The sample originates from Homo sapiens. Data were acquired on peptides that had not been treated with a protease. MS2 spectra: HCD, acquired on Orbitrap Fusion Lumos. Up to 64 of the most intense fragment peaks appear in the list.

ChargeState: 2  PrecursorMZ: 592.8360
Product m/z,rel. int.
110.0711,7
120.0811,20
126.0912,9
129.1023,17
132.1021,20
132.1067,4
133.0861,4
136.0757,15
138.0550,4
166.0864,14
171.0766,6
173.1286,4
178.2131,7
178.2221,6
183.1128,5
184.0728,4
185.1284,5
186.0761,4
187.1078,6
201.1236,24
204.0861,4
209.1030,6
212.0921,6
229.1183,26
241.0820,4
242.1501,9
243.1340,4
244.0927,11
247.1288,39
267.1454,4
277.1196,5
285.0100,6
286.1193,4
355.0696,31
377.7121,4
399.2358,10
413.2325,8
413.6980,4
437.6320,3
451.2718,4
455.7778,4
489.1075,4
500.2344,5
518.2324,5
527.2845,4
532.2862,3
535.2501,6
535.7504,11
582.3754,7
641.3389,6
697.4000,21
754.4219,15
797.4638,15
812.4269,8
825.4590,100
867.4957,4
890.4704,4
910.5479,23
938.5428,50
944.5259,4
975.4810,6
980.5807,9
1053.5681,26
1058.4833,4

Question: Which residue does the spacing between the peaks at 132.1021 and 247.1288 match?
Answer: The residue matching the gap of 115.0267 is aspartate (D), residue mass 115.0269.

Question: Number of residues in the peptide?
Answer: Number of residues: 11.

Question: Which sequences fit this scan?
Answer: LQRLADGAIDL, confident, 99%

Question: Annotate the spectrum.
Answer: 132.1021 is y(1), 185.1284 is internal LA, 229.1183 is y(2)-H2O, 242.1501 is b(2), 244.0927 is internal ADG, 247.1288 is y(2), 377.7121 is b(7)++, 413.2325 is b(8)++, 527.2845 is b(10)++, 582.3754 is b(5), 697.4000 is b(6), 754.4219 is b(7), 797.4638 is a(8), 825.4590 is b(8), 910.5479 is a(9), 938.5428 is b(9), 1053.5681 is b(10)

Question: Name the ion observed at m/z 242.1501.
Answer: The peak at m/z 242.1501 is the ion b(2), which here means the first 2 residues (LQ), charge 1+.

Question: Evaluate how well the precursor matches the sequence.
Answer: With a calculated m/z of 592.8353, the error comes to +1.1 ppm.

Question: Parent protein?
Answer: Very long-chain specific acyl-CoA dehydrogenase, mitochondrial (ACADVL, P49748), residues 565 to 575.